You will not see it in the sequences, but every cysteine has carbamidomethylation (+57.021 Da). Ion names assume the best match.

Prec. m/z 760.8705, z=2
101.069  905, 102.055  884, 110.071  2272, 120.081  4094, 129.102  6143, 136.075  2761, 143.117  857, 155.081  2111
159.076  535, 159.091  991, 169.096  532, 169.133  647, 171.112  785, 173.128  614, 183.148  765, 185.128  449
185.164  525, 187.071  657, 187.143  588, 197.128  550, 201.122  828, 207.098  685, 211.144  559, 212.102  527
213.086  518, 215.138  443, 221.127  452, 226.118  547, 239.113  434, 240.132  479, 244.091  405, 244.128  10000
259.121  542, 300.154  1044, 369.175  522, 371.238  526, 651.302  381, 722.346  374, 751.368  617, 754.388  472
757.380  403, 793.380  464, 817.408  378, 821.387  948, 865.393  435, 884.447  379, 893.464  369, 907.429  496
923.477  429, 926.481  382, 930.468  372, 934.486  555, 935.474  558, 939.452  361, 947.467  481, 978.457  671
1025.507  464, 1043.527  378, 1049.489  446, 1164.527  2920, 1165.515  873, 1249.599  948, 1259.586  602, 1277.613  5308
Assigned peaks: immonium H 110.071 | a2+ 159.076 | b2+ 187.071 | y3-H2O+ 226.118 | y3+ 244.128 | b3+ 300.154 | b9+ 821.387 | b10+ 934.486 | y10-H2O+ 947.467 | b11+ 1049.489 | b12+ 1164.527 | b13-H2O+ 1259.586 | b13+ 1277.613
Possible sequences:
1) DALANAAGHLDDLPGA - 90%
Molecular formula: C64H101N19O24; Mass error: -0.2 ppm; Share of listed intensity explained: 39%; Bond coverage: 7 of 15; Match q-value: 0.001

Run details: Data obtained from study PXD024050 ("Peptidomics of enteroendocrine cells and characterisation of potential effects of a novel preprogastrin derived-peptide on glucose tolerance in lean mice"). Taxon: Mus musculus. Protease: none. Spectrometer: Q Exactive.